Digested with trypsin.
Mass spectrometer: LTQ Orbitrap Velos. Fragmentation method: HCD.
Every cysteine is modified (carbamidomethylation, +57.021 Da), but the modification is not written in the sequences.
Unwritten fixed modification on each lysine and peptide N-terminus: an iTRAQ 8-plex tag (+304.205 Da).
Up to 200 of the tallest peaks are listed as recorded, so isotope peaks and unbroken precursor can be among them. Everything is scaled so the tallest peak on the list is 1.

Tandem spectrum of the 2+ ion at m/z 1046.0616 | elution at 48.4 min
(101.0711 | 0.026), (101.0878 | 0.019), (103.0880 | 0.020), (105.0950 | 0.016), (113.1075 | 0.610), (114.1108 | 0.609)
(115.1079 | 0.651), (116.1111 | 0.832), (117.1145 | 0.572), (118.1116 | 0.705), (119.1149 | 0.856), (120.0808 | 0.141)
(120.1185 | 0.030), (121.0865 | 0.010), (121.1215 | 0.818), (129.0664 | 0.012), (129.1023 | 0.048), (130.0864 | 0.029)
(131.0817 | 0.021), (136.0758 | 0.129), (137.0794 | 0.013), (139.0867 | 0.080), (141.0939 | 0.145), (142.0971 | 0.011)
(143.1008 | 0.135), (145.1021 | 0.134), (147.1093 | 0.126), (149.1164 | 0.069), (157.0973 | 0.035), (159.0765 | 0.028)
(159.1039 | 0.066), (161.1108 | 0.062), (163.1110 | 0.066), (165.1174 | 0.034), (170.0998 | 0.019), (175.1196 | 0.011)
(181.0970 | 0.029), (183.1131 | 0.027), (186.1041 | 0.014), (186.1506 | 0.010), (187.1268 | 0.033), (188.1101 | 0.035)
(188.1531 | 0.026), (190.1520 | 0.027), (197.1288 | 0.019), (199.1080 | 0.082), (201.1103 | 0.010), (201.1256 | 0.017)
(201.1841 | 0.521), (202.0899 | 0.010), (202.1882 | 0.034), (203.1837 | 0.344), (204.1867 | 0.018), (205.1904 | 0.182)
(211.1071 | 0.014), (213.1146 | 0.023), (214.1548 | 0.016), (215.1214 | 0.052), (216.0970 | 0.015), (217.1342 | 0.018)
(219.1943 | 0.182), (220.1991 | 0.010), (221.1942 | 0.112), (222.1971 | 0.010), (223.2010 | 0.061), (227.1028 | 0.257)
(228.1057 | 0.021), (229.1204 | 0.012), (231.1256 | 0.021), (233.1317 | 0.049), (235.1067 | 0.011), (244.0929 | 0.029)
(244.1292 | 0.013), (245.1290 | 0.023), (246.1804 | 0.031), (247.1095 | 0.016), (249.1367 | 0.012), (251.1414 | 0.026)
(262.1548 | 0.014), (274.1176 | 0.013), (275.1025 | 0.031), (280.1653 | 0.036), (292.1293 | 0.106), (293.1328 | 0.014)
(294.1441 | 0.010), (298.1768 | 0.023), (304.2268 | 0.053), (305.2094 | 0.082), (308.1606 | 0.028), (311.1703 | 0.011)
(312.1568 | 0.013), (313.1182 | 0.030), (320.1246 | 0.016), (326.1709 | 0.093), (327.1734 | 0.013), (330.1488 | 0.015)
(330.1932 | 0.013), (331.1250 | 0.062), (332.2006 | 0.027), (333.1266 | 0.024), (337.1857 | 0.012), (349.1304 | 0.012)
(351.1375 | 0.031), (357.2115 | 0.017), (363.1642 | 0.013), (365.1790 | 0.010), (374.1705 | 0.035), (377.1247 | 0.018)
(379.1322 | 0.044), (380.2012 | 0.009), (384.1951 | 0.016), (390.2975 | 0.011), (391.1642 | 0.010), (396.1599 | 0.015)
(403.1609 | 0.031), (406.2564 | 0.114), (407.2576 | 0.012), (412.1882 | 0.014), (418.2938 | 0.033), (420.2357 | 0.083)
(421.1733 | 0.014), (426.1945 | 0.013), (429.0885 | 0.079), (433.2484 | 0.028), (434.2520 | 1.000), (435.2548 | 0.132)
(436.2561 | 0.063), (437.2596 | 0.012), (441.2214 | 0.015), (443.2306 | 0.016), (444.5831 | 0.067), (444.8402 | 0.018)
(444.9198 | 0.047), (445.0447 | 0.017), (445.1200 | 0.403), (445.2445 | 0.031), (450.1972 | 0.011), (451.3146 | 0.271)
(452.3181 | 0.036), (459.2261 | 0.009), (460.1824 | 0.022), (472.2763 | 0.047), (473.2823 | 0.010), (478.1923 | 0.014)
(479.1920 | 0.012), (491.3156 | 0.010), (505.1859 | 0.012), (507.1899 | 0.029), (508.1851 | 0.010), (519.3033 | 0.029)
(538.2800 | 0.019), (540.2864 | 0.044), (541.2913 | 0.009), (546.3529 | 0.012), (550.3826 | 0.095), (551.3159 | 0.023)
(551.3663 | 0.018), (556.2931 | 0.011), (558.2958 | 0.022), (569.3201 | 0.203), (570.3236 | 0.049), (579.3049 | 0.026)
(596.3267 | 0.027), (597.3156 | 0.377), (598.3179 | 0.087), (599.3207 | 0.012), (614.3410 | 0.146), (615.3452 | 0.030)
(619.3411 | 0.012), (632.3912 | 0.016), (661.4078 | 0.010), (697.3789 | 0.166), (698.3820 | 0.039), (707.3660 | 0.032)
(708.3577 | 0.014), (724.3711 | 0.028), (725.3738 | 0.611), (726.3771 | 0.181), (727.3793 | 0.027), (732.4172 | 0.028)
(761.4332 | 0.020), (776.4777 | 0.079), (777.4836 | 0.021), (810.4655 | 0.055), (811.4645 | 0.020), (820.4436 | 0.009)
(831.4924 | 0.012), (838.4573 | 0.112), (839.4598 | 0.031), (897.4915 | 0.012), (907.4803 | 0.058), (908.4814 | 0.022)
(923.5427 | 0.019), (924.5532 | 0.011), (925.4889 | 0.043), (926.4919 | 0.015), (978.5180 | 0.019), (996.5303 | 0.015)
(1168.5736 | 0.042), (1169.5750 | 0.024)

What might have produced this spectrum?
EYQISAGDFPEVK (prob. 99%)

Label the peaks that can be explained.
101.0711 [imm Q] | 113.1075 [tag reporter] | 114.1108 [tag reporter] | 115.1079 [tag reporter] | 116.1111 [tag reporter] | 117.1145 [tag reporter] | 118.1116 [tag reporter] | 119.1149 [tag reporter] | 120.1185 [tag reporter] | 121.1215 [tag reporter] | 136.0758 [imm Y] | 137.0794 [imm Y isotope] | 216.0970 [int. SAG] | 244.0929 [int. AGD] | 305.2094 [tag ion] | 308.1606 [int. PEV-H2O] | 320.1246 [int. GDF] | 326.1709 [int. PEV] | 327.1734 [int. PEV isotope] | 331.1250 [int. SAGD] | 374.1705 [int. FPE] | 391.1642 [int. AGDF] | 406.2564 [a1] | 407.2576 [a1 isotope] | 434.2520 [b1] | 435.2548 [b1 isotope] | 436.2561 [b1 2nd isotope] | 437.2596 [b1 3rd isotope] | 451.3146 [y1] | 452.3181 [y1 isotope] | 550.3826 [y2] | 569.3201 [a2] | 570.3236 [a2 isotope] | 579.3049 [b2-H2O] | 597.3156 [b2] | 598.3179 [b2 isotope] | 599.3207 [b2 2nd isotope] | 661.4078 [y3-H2O] | 697.3789 [a3] | 698.3820 [a3 isotope] | 707.3660 [b3-H2O] | 708.3577 [b3-H2O isotope] | 725.3738 [b3] | 726.3771 [b3 isotope] | 727.3793 [b3 2nd isotope] | 776.4777 [y4] | 777.4836 [y4 isotope] | 810.4655 [a4] | 811.4645 [a4 isotope] | 820.4436 [b4-H2O] | 838.4573 [b4] | 839.4598 [b4 isotope] | 897.4915 [a5] | 907.4803 [b5-H2O] | 908.4814 [b5-H2O isotope] | 923.5427 [y5] | 924.5532 [y5 isotope] | 925.4889 [b5] | 926.4919 [b5 isotope] | 978.5180 [b6-H2O] | 996.5303 [b6] | 1168.5736 [b8] | 1169.5750 [b8 isotope]